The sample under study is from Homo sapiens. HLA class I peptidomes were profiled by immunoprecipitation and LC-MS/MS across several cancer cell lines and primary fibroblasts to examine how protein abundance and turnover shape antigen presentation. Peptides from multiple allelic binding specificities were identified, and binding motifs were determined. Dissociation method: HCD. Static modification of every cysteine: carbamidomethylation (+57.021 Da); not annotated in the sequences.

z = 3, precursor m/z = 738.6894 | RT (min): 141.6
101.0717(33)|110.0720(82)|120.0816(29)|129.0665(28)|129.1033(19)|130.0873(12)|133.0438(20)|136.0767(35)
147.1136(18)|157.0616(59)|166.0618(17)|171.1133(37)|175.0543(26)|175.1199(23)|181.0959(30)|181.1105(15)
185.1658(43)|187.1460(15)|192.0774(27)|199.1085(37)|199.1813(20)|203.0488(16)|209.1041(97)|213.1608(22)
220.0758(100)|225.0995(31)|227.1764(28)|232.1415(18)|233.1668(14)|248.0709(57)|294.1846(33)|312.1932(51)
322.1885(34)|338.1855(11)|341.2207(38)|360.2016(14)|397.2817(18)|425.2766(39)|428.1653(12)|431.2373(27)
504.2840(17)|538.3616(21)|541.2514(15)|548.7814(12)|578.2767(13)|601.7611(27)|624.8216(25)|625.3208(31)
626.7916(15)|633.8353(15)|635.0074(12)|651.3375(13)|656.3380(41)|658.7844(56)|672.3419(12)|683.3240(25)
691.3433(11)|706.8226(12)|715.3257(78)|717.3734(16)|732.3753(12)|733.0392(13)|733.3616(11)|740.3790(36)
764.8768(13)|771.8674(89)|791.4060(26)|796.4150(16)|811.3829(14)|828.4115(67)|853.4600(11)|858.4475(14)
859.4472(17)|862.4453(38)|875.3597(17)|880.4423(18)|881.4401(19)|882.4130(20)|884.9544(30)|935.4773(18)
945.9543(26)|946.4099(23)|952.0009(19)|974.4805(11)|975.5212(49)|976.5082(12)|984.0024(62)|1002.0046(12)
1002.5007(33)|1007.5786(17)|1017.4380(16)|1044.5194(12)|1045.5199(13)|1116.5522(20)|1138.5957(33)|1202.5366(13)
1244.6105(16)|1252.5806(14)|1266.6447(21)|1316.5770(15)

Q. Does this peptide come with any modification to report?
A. Yes, the peptide is modified: oxidation on M16.

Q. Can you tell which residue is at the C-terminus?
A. The residue is arginine (R).

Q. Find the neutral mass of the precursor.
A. Neutral mass: 2213.046 Da; formula: (m/z − 1.00728) × 3.

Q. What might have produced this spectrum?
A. CSPTLLLLNGQAACHM[Oxidation]AQGR
How sure: near certain, 99%

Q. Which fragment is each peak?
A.
- y1, 175.1199
- y2, 232.1415
- y3, 360.2016
- y4, 431.2373
- y5, 578.2767
- y6, 715.3257
- y7, 875.3597
- y8, 946.4099
- y9, 1017.4380
- y11^2, 601.7611
- y12, 1316.5770
- y12^2, 658.7844
- y14^2, 771.8674
- y15^2, 828.4115
- y16^2, 884.9544
- y17^2, 935.4773
- y18^2, 984.0024
- y18^3, 656.3380
- b2, 248.0709
- b6, 672.3419
- y6-CH4SO, 651.3375
- y13-NH3^2, 706.8226
- y15-CH4SO^2, 796.4150
- y18-CH4SO^2, 952.0009
- b4-H2O, 428.1653
- b5-H2O, 541.2514
- a1, 133.0438
- a2, 220.0758
- PTL-H2O internal, 294.1846
- PTL internal, 312.1932
- LLN internal, 341.2207
- PTLL internal, 425.2766
- PTLLL internal, 538.3616
- Q immonium, 101.0717
- H immonium, 110.0720